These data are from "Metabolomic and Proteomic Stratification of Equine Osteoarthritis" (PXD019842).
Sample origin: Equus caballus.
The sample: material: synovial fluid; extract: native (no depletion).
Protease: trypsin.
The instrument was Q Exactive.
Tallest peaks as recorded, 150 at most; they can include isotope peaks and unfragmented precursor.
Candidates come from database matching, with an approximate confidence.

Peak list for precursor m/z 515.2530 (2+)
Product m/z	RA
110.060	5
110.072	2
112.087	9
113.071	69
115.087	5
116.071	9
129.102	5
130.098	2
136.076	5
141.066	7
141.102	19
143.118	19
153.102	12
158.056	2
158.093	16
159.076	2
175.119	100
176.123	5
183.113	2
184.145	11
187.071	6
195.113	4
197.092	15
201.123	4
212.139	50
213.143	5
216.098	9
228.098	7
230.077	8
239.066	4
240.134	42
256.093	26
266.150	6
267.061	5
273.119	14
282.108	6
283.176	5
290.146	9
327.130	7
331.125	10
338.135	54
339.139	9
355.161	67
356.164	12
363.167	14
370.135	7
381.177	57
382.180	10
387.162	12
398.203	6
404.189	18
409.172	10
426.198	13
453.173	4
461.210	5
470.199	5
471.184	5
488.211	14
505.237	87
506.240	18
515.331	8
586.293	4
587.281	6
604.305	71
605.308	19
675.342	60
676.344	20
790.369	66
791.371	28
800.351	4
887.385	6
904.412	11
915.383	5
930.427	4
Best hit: (+26)-VNDAVTNDR
How sure: probable, 90%
Mods: an acetaldehyde adduct on the N-terminus | Monoisotopic mass: 1028.4887 Da | Cleavages seen: 8 of 8 | Observed mass: 1028.491 Da | Residues the ladder does not order: none
Peak identities: 175.119 (y1) | 290.146 (y2) | 404.189 (y3) | 505.237 (y4) | 604.305 (y5) | 675.342 (y6) | 790.369 (y7) | 904.412 (y8) | 240.134 (b2) | 355.161 (b3) | 426.198 (b4) | 158.093 (y1-NH3) | 273.119 (y2-NH3) | 387.162 (y3-NH3) | 488.211 (y4-NH3) | 586.293 (y5-H2O) | 587.281 (y5-NH3) | 887.385 (y8-NH3) | 338.135 (b3-NH3) | 409.172 (b4-NH3) | 212.139 (a2) | 398.203 (a4) | 159.076 (internal-DA-CO) | 183.113 (internal-VT-H2O) | 187.071 (internal-DA) | 201.123 (internal-VT) | 216.098 (internal-TN) | 230.077 (internal-ND) | 331.125 (internal-TND) | 112.087 (immonium R-NH3) | 176.123 (y1 isotope) | 213.143 (a2 isotope) | 339.139 (b3-NH3 isotope) | 356.164 (b3 isotope) | 506.240 (y4 isotope) | 605.308 (y5 isotope) | 676.344 (y6 isotope) | 791.371 (y7 isotope)